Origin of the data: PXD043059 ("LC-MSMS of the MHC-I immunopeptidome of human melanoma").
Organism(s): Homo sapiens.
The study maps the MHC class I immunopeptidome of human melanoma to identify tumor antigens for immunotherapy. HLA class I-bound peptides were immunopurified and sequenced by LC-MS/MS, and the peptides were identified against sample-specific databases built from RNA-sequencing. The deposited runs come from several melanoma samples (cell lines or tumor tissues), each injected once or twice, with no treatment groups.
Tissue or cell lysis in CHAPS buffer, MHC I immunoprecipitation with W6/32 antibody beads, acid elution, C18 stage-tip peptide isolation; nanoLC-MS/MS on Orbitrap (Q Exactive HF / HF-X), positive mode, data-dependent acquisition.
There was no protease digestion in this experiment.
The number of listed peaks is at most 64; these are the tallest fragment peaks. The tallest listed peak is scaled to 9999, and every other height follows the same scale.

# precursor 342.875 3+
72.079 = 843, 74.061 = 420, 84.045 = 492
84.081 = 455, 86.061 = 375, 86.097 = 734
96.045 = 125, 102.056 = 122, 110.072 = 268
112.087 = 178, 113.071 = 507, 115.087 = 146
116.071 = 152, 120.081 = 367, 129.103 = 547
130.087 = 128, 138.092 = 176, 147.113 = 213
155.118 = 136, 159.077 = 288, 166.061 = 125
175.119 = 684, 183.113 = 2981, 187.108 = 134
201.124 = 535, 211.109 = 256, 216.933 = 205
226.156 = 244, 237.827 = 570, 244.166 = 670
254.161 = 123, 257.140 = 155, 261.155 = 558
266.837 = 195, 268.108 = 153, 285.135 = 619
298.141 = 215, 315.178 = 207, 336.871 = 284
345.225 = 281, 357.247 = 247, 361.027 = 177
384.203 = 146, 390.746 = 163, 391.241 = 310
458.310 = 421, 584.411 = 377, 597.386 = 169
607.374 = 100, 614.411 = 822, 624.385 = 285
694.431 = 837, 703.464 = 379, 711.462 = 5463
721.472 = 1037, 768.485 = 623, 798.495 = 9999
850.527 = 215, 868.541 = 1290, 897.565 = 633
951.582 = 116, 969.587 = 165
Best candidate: GTFHVKLPK [0.99]
Bonds covered: 7 of 8; Neutral mass: 1025.603 Da
Fragment matches:
  72.08 immonium V
  74.06 y1^2
  84.08 immonium K-17
  86.10 immonium L/I
  110.07 immonium H
  120.08 immonium F
  129.10 y1-18
  130.09 y1-17
  147.11 y1
  159.08 b2
  226.16 y2-18
  244.17 y2
  336.87 prec-18^3
  357.25 y3
  584.41 y5
  721.47 y6
  868.54 y7
  951.58 y8-18
  969.59 y8